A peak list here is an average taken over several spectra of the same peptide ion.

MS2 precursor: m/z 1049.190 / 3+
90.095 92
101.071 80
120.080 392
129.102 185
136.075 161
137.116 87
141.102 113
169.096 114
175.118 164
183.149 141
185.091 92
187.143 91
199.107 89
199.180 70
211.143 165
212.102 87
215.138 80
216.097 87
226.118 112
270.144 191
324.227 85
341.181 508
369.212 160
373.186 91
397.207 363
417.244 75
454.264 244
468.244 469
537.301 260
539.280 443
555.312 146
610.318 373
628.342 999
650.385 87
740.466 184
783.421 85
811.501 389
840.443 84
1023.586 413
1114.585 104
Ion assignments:
175.118: y1 +R
417.244: y3 +LE
740.466: y6 +PII
811.501: y7 +A
1023.586: y9 +PD
101.071: a2
216.097: a3
Best candidate: AGDIAAAIGL[Dioxidation]K[Dioxidation]DVTTGDTLC[Carbamidomethyl]DPDAPIILER [about even, 60%]

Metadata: Derived from Escherichia coli. Frag. method: HCD.